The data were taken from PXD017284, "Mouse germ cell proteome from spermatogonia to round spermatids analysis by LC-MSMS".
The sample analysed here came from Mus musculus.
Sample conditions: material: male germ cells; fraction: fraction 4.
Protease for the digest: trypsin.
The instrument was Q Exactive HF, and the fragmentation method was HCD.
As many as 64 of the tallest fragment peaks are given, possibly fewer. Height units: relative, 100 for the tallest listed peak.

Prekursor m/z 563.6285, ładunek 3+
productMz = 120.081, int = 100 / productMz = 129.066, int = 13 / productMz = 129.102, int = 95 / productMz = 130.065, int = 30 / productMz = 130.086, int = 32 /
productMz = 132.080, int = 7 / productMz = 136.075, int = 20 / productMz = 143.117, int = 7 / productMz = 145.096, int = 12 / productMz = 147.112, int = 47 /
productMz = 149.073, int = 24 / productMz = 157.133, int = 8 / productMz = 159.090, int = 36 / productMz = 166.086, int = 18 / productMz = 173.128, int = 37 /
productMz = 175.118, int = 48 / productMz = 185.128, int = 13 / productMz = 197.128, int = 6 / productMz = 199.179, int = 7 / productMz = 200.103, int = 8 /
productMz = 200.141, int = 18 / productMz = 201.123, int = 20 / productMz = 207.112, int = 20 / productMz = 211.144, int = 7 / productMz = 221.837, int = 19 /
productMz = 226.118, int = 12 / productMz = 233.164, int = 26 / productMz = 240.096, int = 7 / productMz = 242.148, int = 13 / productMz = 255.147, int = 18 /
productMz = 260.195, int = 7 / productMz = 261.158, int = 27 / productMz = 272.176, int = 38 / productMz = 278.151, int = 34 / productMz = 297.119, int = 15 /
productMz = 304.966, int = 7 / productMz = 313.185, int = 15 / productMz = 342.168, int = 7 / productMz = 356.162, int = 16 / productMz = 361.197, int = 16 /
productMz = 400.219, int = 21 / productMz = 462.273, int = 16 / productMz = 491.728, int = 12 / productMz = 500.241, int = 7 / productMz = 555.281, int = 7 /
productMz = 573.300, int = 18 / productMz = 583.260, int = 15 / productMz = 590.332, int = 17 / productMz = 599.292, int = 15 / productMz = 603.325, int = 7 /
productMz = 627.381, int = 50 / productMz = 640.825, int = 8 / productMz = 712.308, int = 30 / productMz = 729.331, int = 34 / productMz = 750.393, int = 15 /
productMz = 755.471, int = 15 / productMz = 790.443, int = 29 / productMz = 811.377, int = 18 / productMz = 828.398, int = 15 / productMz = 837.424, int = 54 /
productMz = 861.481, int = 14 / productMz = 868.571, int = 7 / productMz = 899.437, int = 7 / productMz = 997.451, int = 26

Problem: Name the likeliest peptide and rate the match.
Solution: QWREEVASLQAIMK
Probability: 99%
Lower-ranked matches: none found

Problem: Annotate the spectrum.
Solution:
147.112	y1+
278.151	y2+
462.273	y4+
590.332	y5+
790.443	y7+
861.481	y8+
729.331	b5+
828.398	b6+
899.437	b7+
129.102	y1-H2O+
130.086	y1-NH3+
573.300	y5-NH3+
583.260	b4-NH3+
712.308	b5-NH3+
356.162	b5-H2O++
811.377	b6-NH3+
640.825	b11-H2O++
313.185	int. LQA
400.219	int. ASLQ
159.090	Imm-W

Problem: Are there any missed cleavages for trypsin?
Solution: 1, located after R3.

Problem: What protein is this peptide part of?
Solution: Rab GTPase-binding effector protein 1 (Rabep1, O35551), residues 109 to 122.

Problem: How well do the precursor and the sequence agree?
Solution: The theoretical value, m/z 563.6311, yields a relative error of -4.7 ppm.

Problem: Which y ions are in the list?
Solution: y1, y2, y4, y5, y7 and y8.